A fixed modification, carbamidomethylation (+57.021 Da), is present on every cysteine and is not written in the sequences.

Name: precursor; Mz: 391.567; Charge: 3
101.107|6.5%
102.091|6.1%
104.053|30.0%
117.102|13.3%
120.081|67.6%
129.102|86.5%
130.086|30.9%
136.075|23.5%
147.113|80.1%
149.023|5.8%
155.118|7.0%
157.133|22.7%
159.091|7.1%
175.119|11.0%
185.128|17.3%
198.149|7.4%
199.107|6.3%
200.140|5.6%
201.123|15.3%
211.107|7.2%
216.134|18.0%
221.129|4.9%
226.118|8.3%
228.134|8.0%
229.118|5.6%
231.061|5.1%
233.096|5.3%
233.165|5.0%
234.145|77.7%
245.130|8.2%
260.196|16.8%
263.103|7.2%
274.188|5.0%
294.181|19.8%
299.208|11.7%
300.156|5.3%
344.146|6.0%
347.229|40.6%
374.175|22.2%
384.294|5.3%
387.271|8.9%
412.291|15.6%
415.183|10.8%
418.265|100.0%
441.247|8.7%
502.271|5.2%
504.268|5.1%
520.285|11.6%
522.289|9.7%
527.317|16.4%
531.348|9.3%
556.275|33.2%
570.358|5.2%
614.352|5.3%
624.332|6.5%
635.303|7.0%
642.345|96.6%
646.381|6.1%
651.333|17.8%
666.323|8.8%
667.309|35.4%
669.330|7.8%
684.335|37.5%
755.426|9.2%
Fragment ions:
418.27,y4+
642.35,b6+
129.10,y1-H2O+
147.11,y1+
234.15,y2+
347.23,y3+
130.09,y1-NH3+
157.13,int AL-CO
216.13,y2-H2O+
185.13,int AL
527.32,b5+
412.29,b4+
201.12,y4-NH3++
299.21,b3+
415.18,int ALDD
531.35,y5+
755.43,b7+
101.11,a1+
624.33,b6-H2O+
646.38,y6+
344.15,int LDD
229.12,int LD
300.16,int ALD
614.35,a6+
384.29,a4+
231.06,int DD
Proposed peptides:
1) KVALDDIALSK (confidence 99%)
PTMs: none | Monoisotopic mass: 1171.6812 Da | Bonds covered: 8 of 10 | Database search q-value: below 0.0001 | Measured neutral mass: 1171.679 Da | Order not fixed by the main ion series: K1-A3

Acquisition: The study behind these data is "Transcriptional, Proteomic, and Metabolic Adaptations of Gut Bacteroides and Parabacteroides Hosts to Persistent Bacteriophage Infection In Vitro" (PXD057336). The proteins were cleaved with trypsin. Acquisition: HCD on Orbitrap Exploris 480.